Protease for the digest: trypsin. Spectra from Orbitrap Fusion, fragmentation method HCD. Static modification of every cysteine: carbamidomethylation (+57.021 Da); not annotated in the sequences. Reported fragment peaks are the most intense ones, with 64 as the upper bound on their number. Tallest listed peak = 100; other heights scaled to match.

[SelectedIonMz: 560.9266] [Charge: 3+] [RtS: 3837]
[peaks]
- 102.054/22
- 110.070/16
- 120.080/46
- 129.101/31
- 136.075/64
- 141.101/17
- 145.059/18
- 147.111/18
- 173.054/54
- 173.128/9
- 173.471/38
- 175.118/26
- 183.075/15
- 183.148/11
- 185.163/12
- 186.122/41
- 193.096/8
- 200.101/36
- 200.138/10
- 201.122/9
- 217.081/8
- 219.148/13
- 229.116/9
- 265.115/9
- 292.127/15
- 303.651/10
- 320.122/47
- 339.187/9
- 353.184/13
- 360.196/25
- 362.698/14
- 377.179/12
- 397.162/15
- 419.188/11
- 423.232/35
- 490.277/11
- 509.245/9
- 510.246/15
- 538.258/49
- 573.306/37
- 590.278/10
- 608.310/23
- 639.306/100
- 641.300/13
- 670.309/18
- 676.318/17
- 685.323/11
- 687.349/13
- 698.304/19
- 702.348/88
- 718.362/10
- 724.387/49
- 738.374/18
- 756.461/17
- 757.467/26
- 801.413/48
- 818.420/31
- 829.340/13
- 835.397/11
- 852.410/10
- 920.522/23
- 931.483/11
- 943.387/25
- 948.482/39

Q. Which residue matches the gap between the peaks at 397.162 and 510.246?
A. The observed gap, 113.084, agrees with the residue mass of leucine or isoleucine (L/I), 113.084.

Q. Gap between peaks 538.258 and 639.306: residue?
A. Here the gap is 101.048, a match for threonine (T) with its residue mass of 101.048.

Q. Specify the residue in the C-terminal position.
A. R = arginine.

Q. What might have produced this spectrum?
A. VCHLMGMNVTDFTR [0.99]

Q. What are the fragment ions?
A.
175.12 → y1
423.23 → y3
538.26 → y4
639.31 → y5
738.37 → y6
852.41 → y7
397.16 → b3
510.25 → b4
698.30 → b6
829.34 → b7
943.39 → b8
670.31 → a6
110.07 → Imm-H
120.08 → Imm-F

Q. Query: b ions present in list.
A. b3, b4, b6, b7 and b8.

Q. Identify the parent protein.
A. Myosin-9 (H4Q32_027725, A0ABQ8MVL2), residues 332 to 345; number of other genes with the same peptide: 1.

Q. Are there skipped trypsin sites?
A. Zero.

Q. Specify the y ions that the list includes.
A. y1, y3, y4, y5, y6 and y7.